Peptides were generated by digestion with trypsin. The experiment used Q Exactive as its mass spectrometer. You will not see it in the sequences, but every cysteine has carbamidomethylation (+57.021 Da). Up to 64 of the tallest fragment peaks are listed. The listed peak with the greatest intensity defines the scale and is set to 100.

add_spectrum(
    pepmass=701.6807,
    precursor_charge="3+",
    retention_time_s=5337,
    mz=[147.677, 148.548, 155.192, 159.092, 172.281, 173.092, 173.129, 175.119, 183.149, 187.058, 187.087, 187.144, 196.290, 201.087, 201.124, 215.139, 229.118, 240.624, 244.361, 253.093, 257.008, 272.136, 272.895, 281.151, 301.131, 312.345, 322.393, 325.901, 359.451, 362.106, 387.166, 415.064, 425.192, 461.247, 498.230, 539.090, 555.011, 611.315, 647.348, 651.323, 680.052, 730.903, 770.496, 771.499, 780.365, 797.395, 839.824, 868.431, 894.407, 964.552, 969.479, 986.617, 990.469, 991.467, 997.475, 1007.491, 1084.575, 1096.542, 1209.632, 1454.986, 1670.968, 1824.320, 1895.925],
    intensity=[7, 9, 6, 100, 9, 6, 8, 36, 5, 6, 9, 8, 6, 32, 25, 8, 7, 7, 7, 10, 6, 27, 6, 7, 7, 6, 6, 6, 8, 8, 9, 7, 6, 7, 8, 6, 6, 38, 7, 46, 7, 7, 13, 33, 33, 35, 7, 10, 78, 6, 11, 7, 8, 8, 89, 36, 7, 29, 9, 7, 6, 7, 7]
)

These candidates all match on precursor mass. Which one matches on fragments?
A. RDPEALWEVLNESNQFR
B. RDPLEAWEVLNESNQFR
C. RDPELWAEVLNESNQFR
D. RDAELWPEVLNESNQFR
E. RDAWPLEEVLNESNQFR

C, that is, RDPELWAEVLNESNQFR.

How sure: firm
Labelled peaks: imm(W) = 159.092 | internal-AE-CO = 173.092 | y(1) = 175.119 | internal-AE = 201.087 | internal-EV-CO = 201.124 | internal-EV = 229.118 | b(2) = 272.136 | internal-WAE = 387.166 | b(4) = 498.230 | b(5) = 611.315 | y(5) = 651.323 | y(6) = 780.365 | b(6) = 797.395 | b(7) = 868.431 | y(7) = 894.407 | a(8) = 969.479 | y(8)-NH3 = 990.469 | y(8)-NH3 M+1 = 991.467 | b(8) = 997.475 | y(8) = 1007.491 | b(9) = 1096.542 | b(10) = 1209.632